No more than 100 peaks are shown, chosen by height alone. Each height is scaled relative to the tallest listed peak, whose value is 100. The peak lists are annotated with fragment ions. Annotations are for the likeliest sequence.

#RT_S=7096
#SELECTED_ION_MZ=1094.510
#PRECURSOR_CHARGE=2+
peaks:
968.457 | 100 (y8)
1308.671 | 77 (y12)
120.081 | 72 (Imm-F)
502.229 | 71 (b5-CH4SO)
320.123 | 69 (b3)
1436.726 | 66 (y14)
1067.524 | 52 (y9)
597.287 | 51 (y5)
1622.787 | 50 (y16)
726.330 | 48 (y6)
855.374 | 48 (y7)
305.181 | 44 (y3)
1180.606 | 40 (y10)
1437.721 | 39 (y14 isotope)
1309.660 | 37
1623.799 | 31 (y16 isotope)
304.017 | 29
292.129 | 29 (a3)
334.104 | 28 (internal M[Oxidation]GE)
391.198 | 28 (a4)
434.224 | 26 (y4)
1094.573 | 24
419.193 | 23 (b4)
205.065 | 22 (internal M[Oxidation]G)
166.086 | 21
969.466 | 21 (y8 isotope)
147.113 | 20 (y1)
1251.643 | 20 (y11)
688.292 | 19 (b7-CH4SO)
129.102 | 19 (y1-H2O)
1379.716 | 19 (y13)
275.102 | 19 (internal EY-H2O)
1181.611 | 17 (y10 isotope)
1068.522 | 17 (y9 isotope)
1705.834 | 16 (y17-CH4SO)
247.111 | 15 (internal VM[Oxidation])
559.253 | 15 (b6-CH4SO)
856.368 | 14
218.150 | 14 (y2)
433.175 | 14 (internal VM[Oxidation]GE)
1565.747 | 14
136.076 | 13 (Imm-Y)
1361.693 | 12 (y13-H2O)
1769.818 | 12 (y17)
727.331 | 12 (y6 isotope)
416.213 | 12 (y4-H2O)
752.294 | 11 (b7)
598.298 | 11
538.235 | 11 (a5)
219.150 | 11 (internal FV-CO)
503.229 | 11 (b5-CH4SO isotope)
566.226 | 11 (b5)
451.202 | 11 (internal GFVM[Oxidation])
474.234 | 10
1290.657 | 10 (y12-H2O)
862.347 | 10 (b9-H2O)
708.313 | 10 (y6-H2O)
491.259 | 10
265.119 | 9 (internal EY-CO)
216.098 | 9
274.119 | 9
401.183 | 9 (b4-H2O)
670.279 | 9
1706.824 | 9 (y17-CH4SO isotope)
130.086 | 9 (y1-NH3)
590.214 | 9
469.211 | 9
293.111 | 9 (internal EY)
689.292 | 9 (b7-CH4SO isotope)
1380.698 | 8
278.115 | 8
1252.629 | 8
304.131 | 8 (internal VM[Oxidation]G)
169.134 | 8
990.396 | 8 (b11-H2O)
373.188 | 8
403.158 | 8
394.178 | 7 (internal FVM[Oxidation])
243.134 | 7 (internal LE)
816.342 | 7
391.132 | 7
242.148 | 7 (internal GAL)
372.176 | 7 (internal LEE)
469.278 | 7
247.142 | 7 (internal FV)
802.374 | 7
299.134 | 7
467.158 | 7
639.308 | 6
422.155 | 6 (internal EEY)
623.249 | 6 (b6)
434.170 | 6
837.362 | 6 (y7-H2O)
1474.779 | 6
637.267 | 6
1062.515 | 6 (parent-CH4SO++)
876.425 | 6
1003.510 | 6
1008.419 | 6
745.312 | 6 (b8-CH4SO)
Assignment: N[Deamidated]GFVM[Oxidation]GEGAGALVLEEYESAK
ID confidence: 98%
Formula: C95H146N22O35S; Calculated mass: 2187.0042 Da; Share of listed intensity explained: 82%; Backbone bonds with an ion: 18 of 20; Protein: 3-oxoacyl-[acyl-carrier-protein] synthase 2 (fabF, A0AAI8MLC1); Location: 230-250; Species: Helicobacter cinaedi; Measured neutral mass: 2187.005 Da; Residues the ladder does not order: N1-F3

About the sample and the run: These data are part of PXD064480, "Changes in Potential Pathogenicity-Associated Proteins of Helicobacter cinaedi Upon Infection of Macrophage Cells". Sample organism: Helicobacter cinaedi CCUG 18818 = ATCC BAA-847. Bacterial cells lysed in SDS/urea, reduced with DTT, alkylated with iodoacetamide, trypsin digested, StageTip desalted; nanoLC on 50 cm C18 column, Q Exactive HF-X DDA top-15 HCD; Mascot and X! Tandem search. Sample conditions: strain: ATCC BAA-847. The digestion used trypsin.